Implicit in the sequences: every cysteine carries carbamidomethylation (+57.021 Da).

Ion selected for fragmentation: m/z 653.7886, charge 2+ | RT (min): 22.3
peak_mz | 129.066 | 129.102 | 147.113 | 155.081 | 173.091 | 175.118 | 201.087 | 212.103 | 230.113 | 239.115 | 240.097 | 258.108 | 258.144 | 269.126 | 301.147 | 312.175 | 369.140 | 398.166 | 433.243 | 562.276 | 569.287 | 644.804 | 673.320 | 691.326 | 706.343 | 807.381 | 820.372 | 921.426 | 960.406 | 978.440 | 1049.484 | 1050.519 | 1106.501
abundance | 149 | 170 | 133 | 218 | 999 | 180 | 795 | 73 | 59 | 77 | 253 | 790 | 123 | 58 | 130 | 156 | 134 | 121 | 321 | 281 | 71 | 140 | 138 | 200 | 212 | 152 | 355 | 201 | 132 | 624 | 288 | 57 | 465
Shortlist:
- AEGAGTEEEGTQK - 99%
Calculated monoisotopic mass: 1305.5685 Da; Precursor error: -4.4 ppm; Explained intensity: 77%; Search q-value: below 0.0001; Species: Rattus norvegicus; Order not shown by the fragments: A1-E2, G10-Q12
Matched peaks: 147.113: y1, 433.243: y4, 562.276: y5, 691.326: y6, 820.372: y7, 921.426: y8, 978.440: y9, 1049.484: y10, 1106.501: y11, 201.087: b2, 258.108: b3, 129.102: y1-H2O, 258.144: y2-NH3, 673.320: y6-H2O, 240.097: b3-H2O, 173.091: a2, 230.113: a3, 129.066: internal GA

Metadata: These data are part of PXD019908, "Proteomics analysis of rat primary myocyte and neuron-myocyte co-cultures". The sample analysed here came from Rattus norvegicus. Proteins were cut into peptides with trypsin. Source instrument: Q Exactive.